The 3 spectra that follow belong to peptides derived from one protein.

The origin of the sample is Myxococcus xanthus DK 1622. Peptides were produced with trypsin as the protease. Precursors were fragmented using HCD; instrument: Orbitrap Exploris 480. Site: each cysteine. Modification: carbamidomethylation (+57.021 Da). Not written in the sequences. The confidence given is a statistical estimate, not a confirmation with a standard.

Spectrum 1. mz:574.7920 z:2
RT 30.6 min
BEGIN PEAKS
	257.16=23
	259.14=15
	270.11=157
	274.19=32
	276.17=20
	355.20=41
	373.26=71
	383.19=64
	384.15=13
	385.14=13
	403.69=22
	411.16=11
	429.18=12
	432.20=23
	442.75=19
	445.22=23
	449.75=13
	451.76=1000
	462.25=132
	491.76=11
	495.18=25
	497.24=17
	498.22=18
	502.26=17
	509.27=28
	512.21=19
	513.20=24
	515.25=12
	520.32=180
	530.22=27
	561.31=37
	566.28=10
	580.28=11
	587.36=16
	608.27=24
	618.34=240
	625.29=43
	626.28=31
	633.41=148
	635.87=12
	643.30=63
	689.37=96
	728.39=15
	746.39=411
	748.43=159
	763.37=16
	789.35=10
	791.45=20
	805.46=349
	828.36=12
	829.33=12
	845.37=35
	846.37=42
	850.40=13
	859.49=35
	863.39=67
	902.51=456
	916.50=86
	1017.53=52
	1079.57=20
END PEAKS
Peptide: MDPGDLFVVR, probability 99%
Labelled peaks: 274.19 y2; 373.26 y3; 520.32 y4; 633.41 y5; 748.43 y6; 805.46 y7; 902.51 y8; 451.76 y8++; 1017.53 y9; 509.27 y9++; 257.16 y2-NH3; 442.75 y8-H2O++; 566.28 precursor-NH3++; 270.11 internal DPG; 383.19 internal PGDL; 385.14 internal DPGD

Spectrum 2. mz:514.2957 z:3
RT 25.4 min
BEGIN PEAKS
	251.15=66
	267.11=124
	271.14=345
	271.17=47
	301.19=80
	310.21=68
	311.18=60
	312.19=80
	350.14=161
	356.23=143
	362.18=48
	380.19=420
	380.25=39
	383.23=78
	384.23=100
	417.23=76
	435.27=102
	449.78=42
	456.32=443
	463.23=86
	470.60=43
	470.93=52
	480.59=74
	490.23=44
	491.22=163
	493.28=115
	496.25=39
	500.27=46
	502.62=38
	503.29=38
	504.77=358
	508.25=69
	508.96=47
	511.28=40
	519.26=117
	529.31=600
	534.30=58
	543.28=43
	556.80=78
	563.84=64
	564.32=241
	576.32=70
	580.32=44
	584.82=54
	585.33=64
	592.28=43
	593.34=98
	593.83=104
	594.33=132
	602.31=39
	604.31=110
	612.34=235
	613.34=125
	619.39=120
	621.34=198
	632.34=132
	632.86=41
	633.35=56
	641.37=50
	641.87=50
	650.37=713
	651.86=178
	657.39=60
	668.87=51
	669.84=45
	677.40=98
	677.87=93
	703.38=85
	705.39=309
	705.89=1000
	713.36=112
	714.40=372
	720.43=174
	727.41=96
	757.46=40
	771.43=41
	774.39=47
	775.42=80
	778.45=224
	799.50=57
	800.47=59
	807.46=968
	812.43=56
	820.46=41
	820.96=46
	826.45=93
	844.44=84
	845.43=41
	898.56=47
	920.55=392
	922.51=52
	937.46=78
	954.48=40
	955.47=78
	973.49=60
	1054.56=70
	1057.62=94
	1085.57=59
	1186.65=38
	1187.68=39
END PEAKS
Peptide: LQLEHISTYPLVK, probability 99%
Labelled peaks: 456.32 y4; 619.39 y5; 720.43 y6; 807.46 y7; 920.55 y8; 1057.62 y9; 529.31 y9++; 1186.65 y10; 593.83 y10++; 650.37 y11++; 714.40 y12++; 621.34 b5; 311.18 b5++; 922.51 b8; 1085.57 b9; 543.28 b9++; 584.82 y10-H2O++; 641.37 y11-H2O++; 705.39 y12-H2O++; 705.89 y12-NH3++; 604.31 b5-NH3; 593.34 a5; 251.15 internal HI; 267.11 internal EH; 310.21 internal PLV; 362.18 internal LEH-H2O; 380.19 internal LEH; 493.28 internal LEHI; 508.25 internal QLEH; 585.33 y10-H2O++ 13C; 594.33 y10++ 13C; 641.87 y11-H2O++ 13C

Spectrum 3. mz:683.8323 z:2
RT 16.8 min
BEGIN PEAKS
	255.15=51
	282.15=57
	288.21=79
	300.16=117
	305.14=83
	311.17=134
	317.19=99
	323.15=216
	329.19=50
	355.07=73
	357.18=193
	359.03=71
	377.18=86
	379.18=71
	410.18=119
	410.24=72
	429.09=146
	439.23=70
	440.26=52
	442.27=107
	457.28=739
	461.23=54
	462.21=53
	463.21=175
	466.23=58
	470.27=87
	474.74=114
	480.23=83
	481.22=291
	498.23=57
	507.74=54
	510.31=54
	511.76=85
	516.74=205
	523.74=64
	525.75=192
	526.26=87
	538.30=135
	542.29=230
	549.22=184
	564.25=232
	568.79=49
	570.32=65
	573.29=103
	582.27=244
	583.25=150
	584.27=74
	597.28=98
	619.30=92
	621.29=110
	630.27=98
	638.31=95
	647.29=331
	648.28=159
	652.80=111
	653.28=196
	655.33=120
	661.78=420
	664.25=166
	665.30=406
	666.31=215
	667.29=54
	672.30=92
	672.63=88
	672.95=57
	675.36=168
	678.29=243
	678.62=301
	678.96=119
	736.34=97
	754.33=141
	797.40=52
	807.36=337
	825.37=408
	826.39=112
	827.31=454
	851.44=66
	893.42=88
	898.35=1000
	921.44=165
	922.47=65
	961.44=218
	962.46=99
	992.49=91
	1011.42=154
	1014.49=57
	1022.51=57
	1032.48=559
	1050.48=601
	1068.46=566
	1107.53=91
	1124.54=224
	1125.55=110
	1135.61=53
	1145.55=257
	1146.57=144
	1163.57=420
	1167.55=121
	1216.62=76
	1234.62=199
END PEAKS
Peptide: ELGTDTHAPGALAN, probability 98%
Labelled peaks: 317.19 y3; 542.29 y6; 851.44 y9; 1124.54 y12; 300.16 b3; 754.33 b7; 825.37 b8; 1050.48 b11; 525.75 b11++; 1163.57 b12; 1234.62 b13; 1107.53 y12-NH3; 282.15 b3-H2O; 736.34 b7-H2O; 807.36 b8-H2O; 961.44 b10-H2O; 481.22 b10-H2O++; 1032.48 b11-H2O; 516.74 b11-H2O++; 1145.55 b12-H2O; 573.29 b12-H2O++; 410.24 internal PGALA

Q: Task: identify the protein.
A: carbonic anhydrase (cynT, Q1D328).

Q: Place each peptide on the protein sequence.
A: MDPGDLFVVR (52-61), LQLEHISTYPLVK (161-173), ELGTDTHAPGALAN (219-232).

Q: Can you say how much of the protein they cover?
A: Of 246 residues, they cover 37 (15%).